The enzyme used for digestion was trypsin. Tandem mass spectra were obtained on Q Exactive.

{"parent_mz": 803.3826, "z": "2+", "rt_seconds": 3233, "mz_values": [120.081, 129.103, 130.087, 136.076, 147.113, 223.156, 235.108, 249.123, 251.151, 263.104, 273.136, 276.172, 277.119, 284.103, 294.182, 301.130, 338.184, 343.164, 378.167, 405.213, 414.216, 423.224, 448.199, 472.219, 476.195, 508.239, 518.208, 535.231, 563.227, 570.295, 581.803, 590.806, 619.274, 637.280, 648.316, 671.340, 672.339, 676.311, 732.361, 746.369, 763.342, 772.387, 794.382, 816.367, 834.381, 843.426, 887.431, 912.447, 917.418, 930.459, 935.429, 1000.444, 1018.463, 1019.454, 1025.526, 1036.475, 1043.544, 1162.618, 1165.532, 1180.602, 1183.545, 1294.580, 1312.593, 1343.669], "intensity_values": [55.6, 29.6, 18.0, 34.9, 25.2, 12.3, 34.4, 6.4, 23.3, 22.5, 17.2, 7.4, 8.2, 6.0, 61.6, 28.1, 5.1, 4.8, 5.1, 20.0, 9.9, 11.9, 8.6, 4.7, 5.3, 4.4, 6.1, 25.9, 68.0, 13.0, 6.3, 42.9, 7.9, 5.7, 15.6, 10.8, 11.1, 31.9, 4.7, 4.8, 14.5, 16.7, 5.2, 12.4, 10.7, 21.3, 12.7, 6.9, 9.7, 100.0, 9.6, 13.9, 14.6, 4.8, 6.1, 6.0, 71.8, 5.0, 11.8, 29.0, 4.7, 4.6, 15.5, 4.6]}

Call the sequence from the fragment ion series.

The precursor's neutral mass is 1604.751 Da, given m/z 803.3826 and charge 2+.

y series from the C-terminal end, starting value H2O + H+ (19.018):
y1 147.113: +128.095 = K
y2 294.182: +147.069 = F
y3 423.224: +129.042 = E
y4 570.295: +147.071 = F
y5 671.340: +101.045 = T
y6 772.387: +101.047 = T
y7 843.426: +71.039 = A
y8 930.459: +87.033 = S
y9 1043.544: +113.085 = L/I
y10 1180.602: +137.058 = H
y11 1343.669: +163.067 = Y
What remains between the final y ion and the whole peptide (MH+)? 262.09 = a gap consistent with D + F, or M + M

b series read N-terminus first; origin at a proton (1.007):
b2 263.104: +262.097 = a gap consistent with D + F, or M + M
b4 563.227: +300.123 = a gap consistent with H + Y, or N + W
b5 676.311: +113.084 = L/I
b6 763.342: +87.031 = S
b7 834.381: +71.039 = A
b8 935.429: +101.048 = T
b9 1036.475: +101.046 = T
b10 1183.545: +147.070 = F
b11 1312.593: +129.048 = E
Remaining mass between the last b ion and MH+ - H2O: 275.15 = a gap consistent with F + K

These steps get as far as (262.097 Da)YHLSATTFEFK, leaving the gaps open. Leu and Ile weigh the same, so both are written L.

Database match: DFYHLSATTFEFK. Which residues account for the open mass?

262.097 = DF (calculated 262.095)
The peptide's calculated mass is 1604.751 Da.

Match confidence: high
Ion assignments: {"imm F": 120.081, "y1-H2O": 129.103, "y1-NH3": 130.087, "imm Y": 136.076, "y1": 147.113, "HL-CO internal": 223.156, "a2": 235.108, "TF internal": 249.123, "HL internal": 251.151, "b2": 263.104, "YH-CO internal": 273.136, "y2-H2O": 276.172, "FE internal": 277.119, "y2": 294.182, "YH internal": 301.130, "HLS internal": 338.184, "TFE internal": 378.167, "y3-H2O": 405.213, "YHL internal": 414.216, "y3": 423.224, "FYH internal": 448.199, "a4": 535.231, "b4": 563.227, "y4": 570.295, "y10-H2O^2": 581.803, "y10^2": 590.806, "a5": 648.316, "y5": 671.340, "y11^2": 672.339, "b5": 676.311, "b6": 763.342, "y6": 772.387, "precursor-H2O^2": 794.382, "b7-H2O": 816.367, "b7": 834.381, "y7": 843.426, "y8-H2O": 912.447, "b8-H2O": 917.418, "y8": 930.459, "b8": 935.429, "b9-H2O": 1018.463, "y9-H2O": 1025.526, "b9": 1036.475, "y9": 1043.544, "b10-H2O": 1165.532, "y10": 1180.602, "b10": 1183.545, "b11-H2O": 1294.580, "b11": 1312.593, "y11": 1343.669}